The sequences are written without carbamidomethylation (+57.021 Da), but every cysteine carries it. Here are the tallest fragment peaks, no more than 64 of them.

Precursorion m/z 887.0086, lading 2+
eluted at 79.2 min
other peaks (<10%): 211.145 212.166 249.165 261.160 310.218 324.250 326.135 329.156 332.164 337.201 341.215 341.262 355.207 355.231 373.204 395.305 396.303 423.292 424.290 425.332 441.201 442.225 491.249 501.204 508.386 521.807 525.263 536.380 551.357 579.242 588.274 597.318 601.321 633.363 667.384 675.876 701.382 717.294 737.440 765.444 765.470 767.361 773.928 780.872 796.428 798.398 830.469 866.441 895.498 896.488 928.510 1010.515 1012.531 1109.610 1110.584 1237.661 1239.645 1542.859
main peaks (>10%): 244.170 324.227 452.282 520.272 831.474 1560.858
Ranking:
* LVPLLQVDVYIFEPK [99%]
Modifications: none
Elemental formula: C87H137N17O22
Theoretical neutral mass: 1772.0124 Da
Precursor mass error: -5.5 ppm
Intensity explained: 56%
Cleavages seen: 12 of 14
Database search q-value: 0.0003
Neutral mass: 1772.003 Da
Annotated peaks: {"PL internal": 211.145, "y2": 244.170, "IF internal": 261.160, "b3": 310.218, "PLL internal": 324.227, "y3": 373.204, "a4": 395.305, "b4": 423.292, "DVYI internal": 491.249, "a5": 508.386, "y4": 520.272, "b5": 536.380, "PLLQV internal": 551.357, "y5": 633.363, "y11 2+": 675.876, "y6": 796.428, "y14 2+": 830.469, "y7": 895.498, "y8": 1010.515, "y10": 1237.661, "y13-H2O": 1542.859, "y13": 1560.858}

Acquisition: Experimental condition: extract: PBS wash with protease inhibitors. The proteins underwent trypsin digestion. Spectrometer: timsTOF Pro.